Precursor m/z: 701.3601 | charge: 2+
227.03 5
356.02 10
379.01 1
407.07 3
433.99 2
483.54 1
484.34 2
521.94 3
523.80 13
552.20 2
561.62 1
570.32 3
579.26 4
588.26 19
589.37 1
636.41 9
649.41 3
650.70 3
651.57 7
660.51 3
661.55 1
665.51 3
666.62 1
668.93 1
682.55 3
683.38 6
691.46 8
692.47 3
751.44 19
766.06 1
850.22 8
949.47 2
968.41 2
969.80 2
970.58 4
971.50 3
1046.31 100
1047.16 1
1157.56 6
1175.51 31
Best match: IIEPVVDSDGTEK, probability 99%
Modifications: none
Formula: C60H100N14O24
Calculated monoisotopic mass: 1400.7035 Da
Backbone bonds with an ion: 5 of 12
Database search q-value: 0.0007
Observed mass: 1400.706 Da
Ion assignments:
m/z 1046.31: y10
m/z 1175.51: y11
m/z 751.44: y7
m/z 588.26: y11++
m/z 523.80: y10++
m/z 356.02: b3
m/z 850.22: y8
m/z 651.57: b6
m/z 1157.56: y11-H2O
m/z 227.03: b2
m/z 579.26: y11-H2O++
m/z 552.20: b5
m/z 433.99: y4
m/z 968.41: b9
m/z 1047.16: y10 isotope

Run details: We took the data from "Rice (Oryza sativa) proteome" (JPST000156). The sample was obtained from Oryza sativa. Shotgun proteogenomics of undifferentiated cultured rice cells to build a proteome database that maps peptides to the rice genome and finds novel gene features. Tryptic digests were analysed unfractionated or after strong cation exchange or isoelectric focusing fractionation. Sample details: material: undifferentiated cultured cells; extract: tryptic digest; fraction: SCX flow-through. Proteins were proteolysed with trypsin. Instrument: LTQ Orbitrap, CID. Fragments were measured at unit resolution, so match them within 0.5 m/z.